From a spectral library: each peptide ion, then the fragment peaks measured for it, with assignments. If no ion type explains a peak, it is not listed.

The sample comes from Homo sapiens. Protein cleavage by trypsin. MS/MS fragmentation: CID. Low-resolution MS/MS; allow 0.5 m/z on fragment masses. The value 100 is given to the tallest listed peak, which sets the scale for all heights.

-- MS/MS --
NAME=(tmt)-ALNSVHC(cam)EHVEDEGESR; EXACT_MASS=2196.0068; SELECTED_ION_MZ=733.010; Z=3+
#m/z, RA, ion
262.1, 39, y(2)
426.7, 28, b(6)++ or b(9)+++
448.2, 19, y(4)
506.6, 15, b(7)++
510.3, 18, b(3)-H2O
529.3, 12, y(9)++
571.0, 42, b(8)++
577.2, 71, y(5)
578.2, 29, y(5) iso1
615.3, 23, b(4)
616.3, 12, b(4) iso1
639.6, 80, b(9)++
689.0, 100, b(10)++
692.2, 24, y(6)
714.2, 55, b(5)
753.6, 18, b(11)++
803.2, 12, y(7)-H2O
811.2, 82, b(12)++
821.2, 55, y(7)
822.2, 27, y(7) iso1
851.4, 27, b(6)
852.4, 15, b(6) iso1
875.5, 11, b(13)++
920.3, 36, y(8)
968.9, 62, b(15)++
1057.3, 22, y(9)
ID confidence: 99%

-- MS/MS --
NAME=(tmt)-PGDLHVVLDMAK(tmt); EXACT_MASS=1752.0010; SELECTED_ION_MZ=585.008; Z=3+
#m/z, RA, ion
375.3, 71, b(5)++
376.3, 84, y(1)
377.2, 14, y(1) iso1
424.8, 82, b(6)++
447.3, 62, y(2)
474.3, 100, b(7)++
499.2, 46, b(3)
500.3, 9, b(3) iso1
530.9, 51, b(8)++
562.4, 12, y(8)-H2O++
578.4, 56, y(3)
588.2, 9, b(9)++
612.3, 17, b(4)
627.9, 26, y(9)++
653.9, 32, b(10)++
689.5, 49, b(11)++
693.3, 60, y(4)
749.4, 14, b(5)
806.3, 44, y(5)
ID confidence: 99%